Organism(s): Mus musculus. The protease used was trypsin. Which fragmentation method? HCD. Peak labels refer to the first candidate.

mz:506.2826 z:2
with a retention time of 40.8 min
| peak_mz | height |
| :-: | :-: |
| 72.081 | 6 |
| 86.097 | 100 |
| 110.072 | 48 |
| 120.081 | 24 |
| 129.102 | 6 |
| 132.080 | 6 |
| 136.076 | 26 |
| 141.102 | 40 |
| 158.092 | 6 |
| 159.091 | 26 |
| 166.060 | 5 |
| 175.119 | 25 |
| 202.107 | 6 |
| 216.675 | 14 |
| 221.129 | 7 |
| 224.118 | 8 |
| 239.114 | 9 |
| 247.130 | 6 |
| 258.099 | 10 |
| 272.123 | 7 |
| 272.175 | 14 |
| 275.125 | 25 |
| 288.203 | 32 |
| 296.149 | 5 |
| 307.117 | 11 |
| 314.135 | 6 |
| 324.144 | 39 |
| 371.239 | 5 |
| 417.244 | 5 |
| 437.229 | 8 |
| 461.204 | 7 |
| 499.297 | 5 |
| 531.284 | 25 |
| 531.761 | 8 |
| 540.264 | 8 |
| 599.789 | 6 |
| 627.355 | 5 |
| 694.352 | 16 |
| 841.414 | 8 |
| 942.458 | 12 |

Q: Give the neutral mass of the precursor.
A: From (m/z − 1.00728) × 2 we get 1010.551 Da.

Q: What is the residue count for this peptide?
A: It has 9 residues.

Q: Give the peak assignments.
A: 175.119 y1 +R; 371.239 y3 +PV; 499.297 y4 +Q; 627.355 y5 +Q; 272.123 b3 +DGV; 158.092 y1-NH3; 72.081 Imm-V; 86.097 Imm-L/I

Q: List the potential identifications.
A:
1) DGVLQQPVR (0.99)

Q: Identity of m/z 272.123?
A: For m/z 272.123, the assignment is b3: the first 3 residues (DGV), charge 1+.